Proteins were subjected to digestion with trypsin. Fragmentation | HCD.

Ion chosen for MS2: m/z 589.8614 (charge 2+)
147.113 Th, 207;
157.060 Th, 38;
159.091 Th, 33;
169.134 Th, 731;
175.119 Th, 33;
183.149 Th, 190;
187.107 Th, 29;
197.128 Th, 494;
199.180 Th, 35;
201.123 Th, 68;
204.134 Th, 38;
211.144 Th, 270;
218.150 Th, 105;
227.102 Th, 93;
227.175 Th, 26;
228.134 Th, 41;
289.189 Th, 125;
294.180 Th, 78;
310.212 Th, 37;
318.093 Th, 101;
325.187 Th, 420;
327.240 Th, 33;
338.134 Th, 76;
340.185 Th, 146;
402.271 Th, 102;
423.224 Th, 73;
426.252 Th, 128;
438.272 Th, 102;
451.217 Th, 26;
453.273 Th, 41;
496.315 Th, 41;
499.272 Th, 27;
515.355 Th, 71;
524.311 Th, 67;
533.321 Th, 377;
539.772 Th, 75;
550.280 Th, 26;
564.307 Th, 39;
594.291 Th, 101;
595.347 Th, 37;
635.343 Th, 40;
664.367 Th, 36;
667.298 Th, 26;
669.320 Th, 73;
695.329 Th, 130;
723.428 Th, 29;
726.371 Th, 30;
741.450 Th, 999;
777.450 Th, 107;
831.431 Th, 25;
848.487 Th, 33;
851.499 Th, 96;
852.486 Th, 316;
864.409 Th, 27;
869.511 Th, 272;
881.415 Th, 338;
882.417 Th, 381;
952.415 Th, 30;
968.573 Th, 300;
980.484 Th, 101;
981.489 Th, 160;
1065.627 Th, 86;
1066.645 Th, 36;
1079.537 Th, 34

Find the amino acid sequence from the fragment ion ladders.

Precursor m/z = 589.8614, charge = 2+, neutral mass = 1177.708 Da.

Here is the y series, read from the C-terminus and starting from water plus a proton (19.018):
y1 147.113: +128.095 = K
y2 218.150: +71.037 = A
y3 289.189: +71.039 = A
y4 402.271: +113.082 = L/I
y5 515.355: +113.084 = L/I
y7 741.450: +226.095 = perhaps E + P (order unknown)
y8 869.511: +128.061 = Q
y9 968.573: +99.062 = V
y10 1065.627: +97.054 = P
MH+ - last y ion: 113.09 = L/I

b series read N-terminus first; origin at a proton (1.007):
b2 211.144: +210.137 = perhaps L/I + P (order unknown)
b3 310.212: +99.068 = V
b4 438.272: +128.060 = Q
b6 664.367: +226.095 = perhaps E + P (order unknown)
b7 777.450: +113.083 = L/I

Sequence with mass gaps: LPVQ<gap 226.095>LLAAK. Mass does not tell L from I, so L stands for either.

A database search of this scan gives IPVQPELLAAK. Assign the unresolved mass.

Gap 226.095 -> PE (226.095)
Whole peptide: calculated 1177.707 Da, measured 1177.708.

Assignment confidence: 0.99
Peak assignments:
y1 147.113
y2 218.150
y3 289.189
y4 402.271
y5 515.355
y7 741.450
y8 869.511
y9 968.573
y10 1065.627
y10 2+ 533.321
b2 211.144
b3 310.212
b4 438.272
b6 664.367
b7 777.450
y2-NH3 201.123
y8-H2O 851.499
y8-NH3 852.486
y8-H2O 2+ 426.252
y10-H2O 2+ 524.311
a2 183.149
int LL-CO 199.180
int PE 227.102
int LL 227.175
int VQ 228.134
int PVQ 325.187
int PEL 340.185
int PELL 453.273
int PELLAA 595.347
Probable co-eluting peptide: VPVWTGNEFK/2 at m/z 588.81, with b2 197.128, y2 294.180, y3 423.224, y5 594.291, y7 881.415, y8 980.484